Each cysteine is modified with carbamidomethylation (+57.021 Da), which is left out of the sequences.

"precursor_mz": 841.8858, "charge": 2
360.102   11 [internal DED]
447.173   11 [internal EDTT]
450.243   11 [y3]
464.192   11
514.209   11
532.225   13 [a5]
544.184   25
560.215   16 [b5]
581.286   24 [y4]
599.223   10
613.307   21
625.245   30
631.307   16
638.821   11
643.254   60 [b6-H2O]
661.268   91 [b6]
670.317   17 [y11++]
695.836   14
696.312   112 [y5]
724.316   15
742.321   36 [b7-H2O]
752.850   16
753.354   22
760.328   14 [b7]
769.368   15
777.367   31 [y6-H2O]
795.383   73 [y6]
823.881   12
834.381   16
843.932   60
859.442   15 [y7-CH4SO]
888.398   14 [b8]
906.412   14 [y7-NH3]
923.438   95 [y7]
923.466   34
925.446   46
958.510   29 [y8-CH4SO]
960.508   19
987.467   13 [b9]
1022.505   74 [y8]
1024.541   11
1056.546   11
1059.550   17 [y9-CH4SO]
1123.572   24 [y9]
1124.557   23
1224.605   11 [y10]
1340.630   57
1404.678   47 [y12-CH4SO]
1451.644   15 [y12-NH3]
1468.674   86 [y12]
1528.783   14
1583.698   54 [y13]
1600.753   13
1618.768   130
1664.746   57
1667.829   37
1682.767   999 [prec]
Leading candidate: VDEDTTVQVDMM(ox)KR - 80% / VDEDTTVQVDM(ox)MKR - 15%
These differ only in where the modification sits.

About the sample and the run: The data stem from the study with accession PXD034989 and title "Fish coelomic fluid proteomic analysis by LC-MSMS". Proteins were digested with trypsin. Spectrometer: timsTOF Pro.